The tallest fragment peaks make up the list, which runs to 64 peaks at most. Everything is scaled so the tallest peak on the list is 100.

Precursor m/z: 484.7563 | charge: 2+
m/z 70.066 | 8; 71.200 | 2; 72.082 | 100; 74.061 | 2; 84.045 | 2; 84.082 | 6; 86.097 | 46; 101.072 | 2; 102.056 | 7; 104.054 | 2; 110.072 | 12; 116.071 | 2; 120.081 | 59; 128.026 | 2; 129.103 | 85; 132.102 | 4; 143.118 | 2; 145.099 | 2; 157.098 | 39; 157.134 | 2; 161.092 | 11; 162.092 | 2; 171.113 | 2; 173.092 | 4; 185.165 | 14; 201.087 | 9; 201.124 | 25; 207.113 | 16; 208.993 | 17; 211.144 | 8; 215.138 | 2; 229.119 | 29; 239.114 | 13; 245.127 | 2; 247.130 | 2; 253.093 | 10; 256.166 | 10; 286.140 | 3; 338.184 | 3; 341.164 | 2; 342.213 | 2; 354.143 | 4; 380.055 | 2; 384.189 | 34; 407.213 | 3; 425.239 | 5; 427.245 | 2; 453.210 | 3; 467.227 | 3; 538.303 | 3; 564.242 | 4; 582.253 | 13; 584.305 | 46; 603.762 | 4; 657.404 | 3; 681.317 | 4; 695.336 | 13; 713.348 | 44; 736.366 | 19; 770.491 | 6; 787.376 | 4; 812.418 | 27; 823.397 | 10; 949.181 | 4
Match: GVVEVTHDL 0.99
Precursor mass error: +0.6 ppm | Bonds covered: 6 of 8 | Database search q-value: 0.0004 | Source protein: Serpin H1 (SERPINH1, P50454) | Position in protein: 309-317 | Organism: Homo sapiens | Measured neutral mass: 967.498 Da | Stretches of unproven order: G1-V2, V5-T6
Ion assignments:
m/z 70.066 | 8 "none"; 71.200 | 2 "none"; 72.082 | 100 "Imm-V"; 74.061 | 2 "Imm-T"; 84.045 | 2 "Imm-E-H2O"; 84.082 | 6 "none"; 86.097 | 46 "Imm-L/I"; 101.072 | 2 "none"; 102.056 | 7 "Imm-E"; 104.054 | 2 "none"; 110.072 | 12 "Imm-H"; 116.071 | 2 "none"; 120.081 | 59 "none"; 128.026 | 2 "none"; 129.103 | 85 "a2"; 132.102 | 4 "y1"; 143.118 | 2 "none"; 145.099 | 2 "none"; 157.098 | 39 "b2"; 157.134 | 2 "none"; 161.092 | 11 "none"; 162.092 | 2 "none"; 171.113 | 2 "none"; 173.092 | 4 "none"; 185.165 | 14 "none"; 201.087 | 9 "none"; 201.124 | 25 "int VT"; 207.113 | 16 "none"; 208.993 | 17 "none"; 211.144 | 8 "none"; 215.138 | 2 "none"; 229.119 | 29 "y2-H2O"; 239.114 | 13 "int TH"; 245.127 | 2 "none"; 247.130 | 2 "y2"; 253.093 | 10 "int HD"; 256.166 | 10 "b3"; 286.140 | 3 "none"; 338.184 | 3 "int VTH"; 341.164 | 2 "none"; 342.213 | 2 "none"; 354.143 | 4 "int THD"; 380.055 | 2 "none"; 384.189 | 34 "y3"; 407.213 | 3 "none"; 425.239 | 5 "none"; 427.245 | 2 "none"; 453.210 | 3 "int VTHD"; 467.227 | 3 "y4-H2O"; 538.303 | 3 "none"; 564.242 | 4 "none"; 582.253 | 13 "none"; 584.305 | 46 "y5"; 603.762 | 4 "none"; 657.404 | 3 "none"; 681.317 | 4 "none"; 695.336 | 13 "y6-H2O"; 713.348 | 44 "y6"; 736.366 | 19 "none"; 770.491 | 6 "none"; 787.376 | 4 "none"; 812.418 | 27 "y7"; 823.397 | 10 "none"; 949.181 | 4 "none"

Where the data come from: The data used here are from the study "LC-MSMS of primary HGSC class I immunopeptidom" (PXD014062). In terms of species, the sample is from Homo sapiens. The sample: material: ovarian tumor tissue; clinical group: high-grade serous ovarian carcinoma; extract: MHC class I immunoprecipitated peptides (W6/32). The peptides were analyzed without enzymatic digestion. The measurements were made on Q Exactive HF.